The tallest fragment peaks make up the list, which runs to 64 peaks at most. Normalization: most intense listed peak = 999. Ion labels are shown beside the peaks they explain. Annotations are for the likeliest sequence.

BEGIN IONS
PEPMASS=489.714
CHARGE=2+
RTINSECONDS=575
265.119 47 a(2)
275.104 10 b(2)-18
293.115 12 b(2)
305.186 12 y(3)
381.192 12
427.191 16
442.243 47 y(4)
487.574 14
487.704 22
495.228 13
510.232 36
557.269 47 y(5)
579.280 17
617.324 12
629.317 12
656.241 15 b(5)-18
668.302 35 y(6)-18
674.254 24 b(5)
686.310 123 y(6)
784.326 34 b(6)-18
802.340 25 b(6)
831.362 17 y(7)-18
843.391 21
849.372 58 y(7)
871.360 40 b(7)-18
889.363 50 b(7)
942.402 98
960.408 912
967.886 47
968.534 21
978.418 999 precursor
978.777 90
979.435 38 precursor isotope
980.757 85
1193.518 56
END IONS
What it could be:
1. EYEDHKSA [firm]
Mods: none | Calculated monoisotopic mass: 977.4090 Da | Share of listed intensity explained: 52% | Bond coverage: 7 of 7 | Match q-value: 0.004 | Source protein: Heterogeneous nuclear ribonucleoprotein R (HNRNPR, O43390) | Position in protein: 295-302 | Precursor neutral mass: 977.413 Da

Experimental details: This sample is of Homo sapiens origin. Recorded for this sample: material: pancreatic islets; clinical group: non-diabetic donor; treatment: none (untreated); extract: HLA class I-bound peptides (W6/32 immunoprecipitation). No protease digestion was performed before the peptides were measured. The instrument was timsTOF SCP.